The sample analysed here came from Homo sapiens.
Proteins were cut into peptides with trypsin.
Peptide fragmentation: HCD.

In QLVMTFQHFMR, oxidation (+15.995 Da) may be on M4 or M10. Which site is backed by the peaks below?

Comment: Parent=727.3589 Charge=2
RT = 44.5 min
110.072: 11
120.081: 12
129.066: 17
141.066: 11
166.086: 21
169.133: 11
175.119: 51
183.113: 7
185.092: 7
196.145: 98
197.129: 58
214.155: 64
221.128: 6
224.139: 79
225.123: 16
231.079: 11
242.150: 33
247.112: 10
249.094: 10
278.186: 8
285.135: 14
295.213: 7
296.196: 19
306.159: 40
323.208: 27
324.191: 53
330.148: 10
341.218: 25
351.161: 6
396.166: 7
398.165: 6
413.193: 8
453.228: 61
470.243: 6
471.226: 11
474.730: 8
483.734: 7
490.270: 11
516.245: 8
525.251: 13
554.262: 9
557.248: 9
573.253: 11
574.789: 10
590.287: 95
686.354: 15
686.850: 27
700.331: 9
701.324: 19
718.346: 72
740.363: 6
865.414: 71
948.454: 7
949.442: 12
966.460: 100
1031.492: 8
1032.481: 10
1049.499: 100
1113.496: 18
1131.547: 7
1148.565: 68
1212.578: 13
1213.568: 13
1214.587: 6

The observation of y4 at 590.287, y6 at 865.414 and y7 at 966.460 is consistent with M4 and inconsistent with M10. The modification is located at M4, i.e. QLVM(ox)TFQHFMR.

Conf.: 99%
Explained peaks: 110.072 = imm. H, 120.081 = imm. F, 175.119 = y1, 214.155 = a2, 224.139 = b2-H2O, 225.123 = b2-NH3, 242.150 = b2, 247.112 = internal-VM(ox), 285.135 = internal-HF, 306.159 = y2, 323.208 = b3-H2O, 324.191 = b3-NH3, 341.218 = b3, 351.161 = y5-NH3 2+, 413.193 = internal-FQH, 453.228 = y3, 470.243 = b4-H2O, 471.226 = b4-NH3, 474.730 = y7-H2O 2+, 483.734 = y7 2+, 525.251 = y8-CH4SO 2+, 557.248 = y8 2+, 590.287 = y4, 701.324 = y5-NH3, 718.346 = y5, 865.414 = y6, 948.454 = y7-H2O, 949.442 = y7-NH3, 966.460 = y7, 1049.499 = y8-CH4SO, 1113.496 = y8, 1148.565 = b9